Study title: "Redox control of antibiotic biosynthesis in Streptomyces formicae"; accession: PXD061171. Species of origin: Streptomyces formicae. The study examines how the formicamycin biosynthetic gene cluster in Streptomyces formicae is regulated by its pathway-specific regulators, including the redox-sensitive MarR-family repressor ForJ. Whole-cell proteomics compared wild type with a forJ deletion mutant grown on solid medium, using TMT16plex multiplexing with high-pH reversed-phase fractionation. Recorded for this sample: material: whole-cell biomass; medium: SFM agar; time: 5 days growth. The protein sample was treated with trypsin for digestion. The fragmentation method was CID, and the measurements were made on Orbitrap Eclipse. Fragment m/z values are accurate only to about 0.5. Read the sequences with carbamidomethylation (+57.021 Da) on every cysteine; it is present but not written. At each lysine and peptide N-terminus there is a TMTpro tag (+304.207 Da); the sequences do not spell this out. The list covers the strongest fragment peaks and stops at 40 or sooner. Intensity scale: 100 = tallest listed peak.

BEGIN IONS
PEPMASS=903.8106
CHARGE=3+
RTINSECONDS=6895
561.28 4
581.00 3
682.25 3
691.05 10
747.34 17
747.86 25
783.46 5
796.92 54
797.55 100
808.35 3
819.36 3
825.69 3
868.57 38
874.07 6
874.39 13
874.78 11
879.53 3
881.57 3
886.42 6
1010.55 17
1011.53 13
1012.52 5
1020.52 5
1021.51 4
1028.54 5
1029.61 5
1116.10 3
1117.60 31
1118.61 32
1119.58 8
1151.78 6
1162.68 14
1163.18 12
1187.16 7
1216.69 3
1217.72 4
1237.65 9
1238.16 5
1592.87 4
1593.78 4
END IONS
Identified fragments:
691.05  b11++
747.86  b12++
796.92  b13++
808.35  b5
874.39  b15++
879.53  a6
1117.60  y12
1216.69  y13
1237.65  a10 or b23++
1592.87  b13
1593.78  b13 isotope
Potential peptides:
1. DSATEVLTGSDLVPGLADALAATFA - 60%
2. none of these - 40%
Precursor neutral mass: 2708.410 Da